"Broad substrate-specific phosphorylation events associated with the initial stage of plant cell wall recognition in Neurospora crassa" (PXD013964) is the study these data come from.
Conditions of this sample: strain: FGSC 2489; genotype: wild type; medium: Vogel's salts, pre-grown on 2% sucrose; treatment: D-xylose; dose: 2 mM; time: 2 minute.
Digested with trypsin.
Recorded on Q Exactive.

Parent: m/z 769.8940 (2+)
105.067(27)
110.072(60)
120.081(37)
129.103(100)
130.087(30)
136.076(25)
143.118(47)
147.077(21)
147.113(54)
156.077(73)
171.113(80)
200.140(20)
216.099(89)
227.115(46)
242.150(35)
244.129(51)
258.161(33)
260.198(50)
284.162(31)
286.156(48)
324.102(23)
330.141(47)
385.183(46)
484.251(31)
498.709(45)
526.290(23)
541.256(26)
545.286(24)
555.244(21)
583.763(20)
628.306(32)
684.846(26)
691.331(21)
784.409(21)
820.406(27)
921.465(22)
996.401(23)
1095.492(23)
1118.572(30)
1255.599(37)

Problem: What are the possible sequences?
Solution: VAIGGGYHGC[Carbamidomethyl]HGILK, very strong

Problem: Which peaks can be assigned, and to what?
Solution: 110.072 immonium H | 129.103 y1-H2O | 130.087 y1-NH3 | 136.076 immonium Y | 143.118 a2 | 147.113 y1 | 171.113 b2 | 242.150 int(AIG) | 260.198 y2 | 555.244 b11²⁺ | 583.763 b12²⁺ | 628.306 y12²⁺ | 684.846 y13²⁺ | 784.409 y7 | 921.465 y8 | 1255.599 y12

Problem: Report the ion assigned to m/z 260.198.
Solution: That's y2 at m/z 260.198, in other words the last 2 residues (LK), charge 1+.

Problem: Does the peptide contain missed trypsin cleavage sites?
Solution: Zero missed sites.

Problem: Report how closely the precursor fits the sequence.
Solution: The computed m/z is 769.8985; the error is therefore -5.8 ppm.